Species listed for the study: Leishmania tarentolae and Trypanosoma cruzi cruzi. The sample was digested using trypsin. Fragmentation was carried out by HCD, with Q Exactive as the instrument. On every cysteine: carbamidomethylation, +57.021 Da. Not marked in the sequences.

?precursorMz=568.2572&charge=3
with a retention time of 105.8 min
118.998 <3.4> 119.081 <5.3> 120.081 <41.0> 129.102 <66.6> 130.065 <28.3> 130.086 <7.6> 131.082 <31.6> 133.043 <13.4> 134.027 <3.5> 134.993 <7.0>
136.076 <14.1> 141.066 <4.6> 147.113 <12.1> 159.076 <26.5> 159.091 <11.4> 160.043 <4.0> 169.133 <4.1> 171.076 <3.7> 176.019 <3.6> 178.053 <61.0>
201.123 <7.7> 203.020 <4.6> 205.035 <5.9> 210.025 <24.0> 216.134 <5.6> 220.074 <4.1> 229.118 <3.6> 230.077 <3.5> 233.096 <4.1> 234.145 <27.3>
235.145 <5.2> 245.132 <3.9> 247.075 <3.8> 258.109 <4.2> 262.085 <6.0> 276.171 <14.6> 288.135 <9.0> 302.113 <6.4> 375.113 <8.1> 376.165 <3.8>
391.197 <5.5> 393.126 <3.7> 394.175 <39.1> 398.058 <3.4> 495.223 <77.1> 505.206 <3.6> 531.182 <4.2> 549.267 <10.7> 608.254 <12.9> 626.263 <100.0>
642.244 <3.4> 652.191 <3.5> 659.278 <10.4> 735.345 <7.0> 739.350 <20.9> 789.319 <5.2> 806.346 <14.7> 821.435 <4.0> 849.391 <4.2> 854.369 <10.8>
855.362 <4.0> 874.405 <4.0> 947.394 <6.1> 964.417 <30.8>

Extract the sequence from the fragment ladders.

The precursor at m/z 568.2572, charge 3+, has a neutral mass of 1701.750 Da.

y fragments, read from the C-terminus, starting with one water and one proton (19.018):
y1 147.113: +128.095 = K
y2 234.145: +87.032 = S
y3 394.175: +160.030 = C(+57.02)
y4 495.223: +101.048 = T
y5 626.263: +131.040 = M
y6 739.350: +113.087 = L/I
y7 854.369: +115.019 = D
From the final y ion to the whole peptide (MH+): 848.39 = a gap of unknown composition

From a start of one proton (1.007), the b ions read from the N-terminal end:
b2 159.076: +158.069 = a gap consistent with A + S, or G + T
b? 549.267: +390.191 = a gap of unknown composition
b? 735.345: +186.078 = W
b? 849.391: +114.046 = N
b? 964.417: +115.026 = D

So far the sequence reads (158.069 Da)(390.191 Da)WNDLMTCSK, with masses in place of the unread parts. L is written for L/I.

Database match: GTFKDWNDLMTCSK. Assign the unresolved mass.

158.069: GT, 158.069 by calculation
390.191: FKD, 390.190 by calculation
Peptide mass: 1701.749 Da (calculated).

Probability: 99%
Ion assignments: [(626.263, "y5"), (495.223, "y4"), (129.102, "y1-H2O"), (120.081, "F immonium"), (394.175, "y3"), (131.082, "a2"), (964.417, "b8"), (234.145, "y2"), (159.076, "b2"), (739.350, "y6"), (276.171, "FK internal"), (133.043, "C(cam) immonium"), (608.254, "y5-H2O"), (147.113, "y1"), (159.091, "W immonium"), (854.369, "y7"), (549.267, "b5"), (288.135, "b3-H2O"), (375.113, "MTC-H2O internal"), (201.123, "DL-CO internal"), (130.086, "y1-NH3"), (735.345, "b6"), (302.113, "DW internal"), (947.394, "b8-NH3"), (262.085, "TC internal"), (216.134, "y2-H2O"), (391.197, "FKD internal"), (141.066, "b2-H2O"), (849.391, "b7"), (531.182, "DWND internal"), (233.096, "MT internal"), (245.132, "LM internal"), (376.165, "y3-H2O"), (393.126, "MTC internal"), (229.118, "DL internal"), (230.077, "ND internal")]